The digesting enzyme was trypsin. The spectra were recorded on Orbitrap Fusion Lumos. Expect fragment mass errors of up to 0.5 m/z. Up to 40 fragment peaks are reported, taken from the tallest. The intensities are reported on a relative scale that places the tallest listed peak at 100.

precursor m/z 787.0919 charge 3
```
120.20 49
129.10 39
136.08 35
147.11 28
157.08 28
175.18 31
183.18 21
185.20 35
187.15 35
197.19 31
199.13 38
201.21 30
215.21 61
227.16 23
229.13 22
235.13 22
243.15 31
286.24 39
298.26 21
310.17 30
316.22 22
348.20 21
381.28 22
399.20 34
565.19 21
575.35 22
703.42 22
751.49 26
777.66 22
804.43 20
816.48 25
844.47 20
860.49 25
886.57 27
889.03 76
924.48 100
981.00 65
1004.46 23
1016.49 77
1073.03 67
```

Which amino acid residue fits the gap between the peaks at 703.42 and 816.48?
Observed difference: 113.06. Matching residue: leucine or isoleucine (L/I). Residue mass: 113.08.

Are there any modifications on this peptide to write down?
No, there is none to report.

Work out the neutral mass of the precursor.
The expression (m/z − 1.00728) × 3 evaluates to 2358.254 Da.

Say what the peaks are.
175.18 y1, 575.35 y5, 703.42 y6, 816.48 y7, 860.49 y14++, 889.03 y15++, 924.48 y16++, 981.00 y17++, 1016.49 y18++, 1073.03 y19++, 215.21 b2, 399.20 b4, 157.08 y1-H2O, 316.22 y3-NH3, 197.19 b2-H2O, 310.17 b3-H2O, 381.28 b4-H2O, 187.15 a2, 120.20 imm(F)

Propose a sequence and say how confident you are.
ITLALAGFRQEDLDIQLEGTR 99%

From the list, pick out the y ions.
y1, y5, y6, y7, y14, y15, y16, y17, y18 and y19.

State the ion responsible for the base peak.
The peak at m/z 924.48 comes from y16++, that is, the last 16 residues (AGFRQEDLDIQLEGTR), charge 2+.

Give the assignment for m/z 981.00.
m/z 981.00 is y17++: the last 17 residues (LAGFRQEDLDIQLEGTR), charge 2+.

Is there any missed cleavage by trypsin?
Missed after R9; count 1.